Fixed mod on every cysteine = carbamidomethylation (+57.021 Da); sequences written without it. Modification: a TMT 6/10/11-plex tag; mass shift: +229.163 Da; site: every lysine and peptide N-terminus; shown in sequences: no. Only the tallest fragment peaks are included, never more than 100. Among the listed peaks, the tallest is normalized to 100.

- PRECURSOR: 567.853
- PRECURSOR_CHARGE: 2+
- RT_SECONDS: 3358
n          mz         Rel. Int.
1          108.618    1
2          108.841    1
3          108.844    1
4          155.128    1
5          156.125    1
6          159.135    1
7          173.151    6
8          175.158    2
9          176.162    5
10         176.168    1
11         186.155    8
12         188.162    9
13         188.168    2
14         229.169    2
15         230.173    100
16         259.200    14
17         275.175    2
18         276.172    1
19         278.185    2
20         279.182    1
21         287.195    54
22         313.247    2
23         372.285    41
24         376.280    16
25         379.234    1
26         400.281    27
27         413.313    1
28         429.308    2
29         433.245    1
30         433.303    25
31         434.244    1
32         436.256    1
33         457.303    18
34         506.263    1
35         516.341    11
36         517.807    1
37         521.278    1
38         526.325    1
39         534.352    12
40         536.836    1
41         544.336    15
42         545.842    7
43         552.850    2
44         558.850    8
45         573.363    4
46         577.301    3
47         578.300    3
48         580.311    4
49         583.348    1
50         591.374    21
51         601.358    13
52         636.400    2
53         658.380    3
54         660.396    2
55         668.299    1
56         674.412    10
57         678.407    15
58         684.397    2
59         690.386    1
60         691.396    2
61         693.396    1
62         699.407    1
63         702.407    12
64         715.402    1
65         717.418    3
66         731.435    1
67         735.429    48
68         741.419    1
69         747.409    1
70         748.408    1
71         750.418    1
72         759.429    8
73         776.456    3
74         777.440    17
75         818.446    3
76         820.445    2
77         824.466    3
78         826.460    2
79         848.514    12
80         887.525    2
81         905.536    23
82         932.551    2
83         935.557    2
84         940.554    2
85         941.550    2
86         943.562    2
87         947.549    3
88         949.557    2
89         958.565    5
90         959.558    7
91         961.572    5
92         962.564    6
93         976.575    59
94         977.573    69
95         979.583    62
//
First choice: GIGSGTGK 99%
Modified residues: only the fixed ones; Elemental formula: C43[13C]8H89N11[15N]2O15; Monoisotopic mass: 1133.6810 Da; Intensity explained: 57%; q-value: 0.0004; Precursor neutral mass: 1133.691 Da; Residues whose order the peaks leave open: none
Ions assigned: 376.280 is y1; 433.303 is y2; 534.352 is y3; 591.374 is y4; 678.407 is y5; 735.429 is y6; 848.514 is y7; 287.195 is b1; 400.281 is b2; 457.303 is b3; 544.336 is b4; 601.358 is b5; 702.407 is b6; 759.429 is b7; 516.341 is y3-H2O; 573.363 is y4-H2O; 660.396 is y5-H2O; 717.418 is y6-H2O; 526.325 is b4-H2O; 583.348 is b5-H2O; 684.397 is b6-H2O; 741.419 is b7-H2O; 259.200 is a1; 372.285 is a2; 429.308 is a3; 674.412 is a6; 731.435 is a7; 558.850 is p-H2O++; 230.173 is whole tag

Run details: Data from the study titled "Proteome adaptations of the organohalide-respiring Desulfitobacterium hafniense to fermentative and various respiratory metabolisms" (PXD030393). The material is from Desulfitobacterium hafniense DCB-2. Recorded for this sample: strain: DCB-2; material: cells; extract: OFF-Gel peptide fraction; fraction: 12. The peptides come from proteins digested with trypsin. The peptide ions were fragmented by HCD; the mass spectrometer was Orbitrap Fusion Lumos.